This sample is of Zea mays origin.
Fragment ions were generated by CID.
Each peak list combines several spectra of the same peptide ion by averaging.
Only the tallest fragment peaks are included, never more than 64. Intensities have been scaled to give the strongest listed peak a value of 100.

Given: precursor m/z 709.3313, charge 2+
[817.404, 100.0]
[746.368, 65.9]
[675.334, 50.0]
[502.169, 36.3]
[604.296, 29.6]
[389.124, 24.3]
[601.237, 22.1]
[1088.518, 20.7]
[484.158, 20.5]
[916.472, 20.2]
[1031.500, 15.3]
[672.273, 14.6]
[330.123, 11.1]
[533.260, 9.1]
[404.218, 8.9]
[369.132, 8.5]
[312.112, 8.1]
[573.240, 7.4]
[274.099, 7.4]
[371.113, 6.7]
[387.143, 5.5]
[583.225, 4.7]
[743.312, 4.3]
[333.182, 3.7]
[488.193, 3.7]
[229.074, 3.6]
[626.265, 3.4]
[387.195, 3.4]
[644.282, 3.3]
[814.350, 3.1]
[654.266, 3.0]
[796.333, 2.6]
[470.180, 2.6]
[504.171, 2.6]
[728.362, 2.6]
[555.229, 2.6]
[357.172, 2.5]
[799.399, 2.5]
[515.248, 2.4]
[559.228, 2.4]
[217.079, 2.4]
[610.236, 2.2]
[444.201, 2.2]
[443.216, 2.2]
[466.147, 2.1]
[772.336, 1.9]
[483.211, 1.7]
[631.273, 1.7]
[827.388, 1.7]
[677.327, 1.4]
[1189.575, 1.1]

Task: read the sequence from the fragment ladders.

Precursor neutral mass is 1416.648 Da (m/z 709.3313, charge state 2+).

y ions: C-terminus first, starting mass water plus a proton (19.018):
y 333.182: +314.164 = tentatively K + W, order unknown
y 404.218: +71.036 = A
y 533.260: +129.042 = E
y 604.296: +71.036 = A
y 675.334: +71.038 = A
y 746.368: +71.034 = A
y 817.404: +71.036 = A
y 916.472: +99.068 = V
y 1031.500: +115.028 = D
y 1088.518: +57.018 = G
y 1189.575: +101.057 = T
From the last y ion to the intact peptide (MH+): 228.08 = tentatively M + P, or N + N, order unknown

b series (read from the N-terminus; start 1.007, a proton):
b 330.123: +329.116 = a gap, left open
b 387.143: +57.020 = G
b 502.169: +115.026 = D
b 601.237: +99.068 = V
b 672.273: +71.036 = A
b 743.312: +71.039 = A
b 814.350: +71.038 = A

Reading, N- to C-terminus: <228.08>TGDVAAAAEA<314.164> (unresolved stretches are given as masses).

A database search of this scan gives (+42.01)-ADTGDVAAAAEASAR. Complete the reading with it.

The gap of 228.08 is (+42.01)-AD, calculated 228.075.
The gap of 314.164 is SAR, calculated 314.170.
The whole peptide comes to 1416.648 Da, against 1416.648 measured.

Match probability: 99%
Fragment assignments:
- 217.079: int DT
- 274.099: int DTG
- 312.112: b3-H2O
- 330.123: b3
- 333.182: y3
- 357.172: int DVAA
- 369.132: b4-H2O
- 387.143: b4
- 387.195: y4-NH3
- 389.124: int DTGD
- 404.218: y4
- 484.158: b5-H2O
- 502.169: b5
- 515.248: y5-H2O
- 533.260: y5
- 573.240: a6
- 583.225: b6-H2O
- 601.237: b6
- 604.296: y6
- 644.282: y14-NH3(2+)
- 654.266: b7-H2O
- 672.273: b7
- 675.334: y7
- 728.362: y8-H2O
- 743.312: b8
- 746.368: y8
- 796.333: b9-H2O
- 799.399: y9-H2O
- 814.350: b9
- 817.404: y9
- 916.472: y10
- 1031.500: y11
- 1088.518: y12
- 1189.575: y13